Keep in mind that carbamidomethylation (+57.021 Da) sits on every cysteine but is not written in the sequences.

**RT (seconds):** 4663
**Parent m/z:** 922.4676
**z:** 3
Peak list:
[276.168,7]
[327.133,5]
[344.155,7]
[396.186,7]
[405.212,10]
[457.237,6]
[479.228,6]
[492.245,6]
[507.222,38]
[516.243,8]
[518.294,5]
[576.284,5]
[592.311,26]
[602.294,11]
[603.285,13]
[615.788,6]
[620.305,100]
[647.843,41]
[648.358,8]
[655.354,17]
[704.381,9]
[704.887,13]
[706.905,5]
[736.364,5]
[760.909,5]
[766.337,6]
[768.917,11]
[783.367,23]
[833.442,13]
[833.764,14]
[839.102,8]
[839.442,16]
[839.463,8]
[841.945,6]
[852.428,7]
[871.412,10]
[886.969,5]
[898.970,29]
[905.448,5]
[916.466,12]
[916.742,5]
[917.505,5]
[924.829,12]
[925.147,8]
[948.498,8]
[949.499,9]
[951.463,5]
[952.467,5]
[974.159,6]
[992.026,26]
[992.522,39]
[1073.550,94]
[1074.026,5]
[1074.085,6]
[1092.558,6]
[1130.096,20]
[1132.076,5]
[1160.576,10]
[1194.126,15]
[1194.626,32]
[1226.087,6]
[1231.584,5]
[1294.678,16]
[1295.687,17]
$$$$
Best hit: YSQQIYSVNFQLPETQALHLETR (prob. 99%)
Precursor mass error: -0.4 ppm
Cleavages seen: 15 of 22
Interpreted peaks: 276.17 (y2) | 344.16 (int. SQQ) | 405.21 (y3) | 479.23 (a4) | 492.25 (int. QIYS) | 507.22 (b4) | 518.29 (y4) | 592.31 (a5) | 602.29 (b5-H2O) | 603.29 (b5-NH3) | 620.31 (b5) | 647.84 (y11²⁺) | 655.35 (y5) | 704.38 (y12²⁺) | 704.89 (y12²⁺ M+1) | 766.34 (b6-NH3) | 783.37 (b6) | 833.44 (y14-NH3²⁺) | 839.10 (y21³⁺) | 839.44 (y21³⁺ M+1) | 839.46 (y7) | 841.95 (y14²⁺) | 898.97 (y15²⁺) | 916.47 (p-H2O³⁺) | 948.50 (y16²⁺) | 951.46 (b8-H2O) | 952.47 (b8-H2O M+1) | 992.03 (y17²⁺) | 992.52 (y17²⁺ M+1) | 1073.55 (y18²⁺) | 1130.10 (y19²⁺) | 1194.13 (y20²⁺) | 1194.63 (y20²⁺ M+1) | 1294.68 (y11) | 1295.69 (y11 M+1)

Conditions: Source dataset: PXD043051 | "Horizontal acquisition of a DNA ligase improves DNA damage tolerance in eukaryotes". The origin of the sample is Adineta vaga. The sample: material: whole animal soluble protein extract. The protease used was trypsin. Instrument used: timsTOF Pro.